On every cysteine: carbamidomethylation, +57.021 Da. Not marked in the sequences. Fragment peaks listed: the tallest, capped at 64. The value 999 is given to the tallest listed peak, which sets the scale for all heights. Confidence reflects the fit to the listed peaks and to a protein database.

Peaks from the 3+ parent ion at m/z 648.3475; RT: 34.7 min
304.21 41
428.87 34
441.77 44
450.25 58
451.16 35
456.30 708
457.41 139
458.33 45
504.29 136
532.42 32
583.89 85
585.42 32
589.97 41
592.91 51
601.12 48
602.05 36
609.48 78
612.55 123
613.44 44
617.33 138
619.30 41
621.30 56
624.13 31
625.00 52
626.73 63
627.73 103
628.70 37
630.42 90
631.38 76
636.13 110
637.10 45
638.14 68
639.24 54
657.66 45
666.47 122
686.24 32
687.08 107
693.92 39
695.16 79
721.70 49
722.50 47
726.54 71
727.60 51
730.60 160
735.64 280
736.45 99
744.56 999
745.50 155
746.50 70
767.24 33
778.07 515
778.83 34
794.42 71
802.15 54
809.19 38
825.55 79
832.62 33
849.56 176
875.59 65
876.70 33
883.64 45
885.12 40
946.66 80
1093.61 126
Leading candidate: RSLNVGVVGMGNM(ox)GVPIAR (65%); or RSLNVGVVGM(ox)GNMGVPIAR (30%)
Localization is not certain.
Peak identities for the leading candidate: 456.30: y4+, 457.41: y4+ M+1, 583.89: b12-H2O++, 592.91: b12++, 612.55: y6+, 613.44: y6+ M+1, 666.47: b13++, 695.16: b14++, 726.54: b7+, 735.64: b15-H2O++, 744.56: b15++, 825.55: b8+, 849.56: b17++

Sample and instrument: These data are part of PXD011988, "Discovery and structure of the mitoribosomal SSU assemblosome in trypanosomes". Sample origin: Trypanosoma brucei brucei TREU927. Experimental condition: strain: TREU927; material: affinity-purified mitoribosomal small subunit assembly intermediate. Digestion protease: trypsin. MS instrument: LTQ Orbitrap Elite. Fragments were measured at unit resolution, so match them within 0.5 m/z.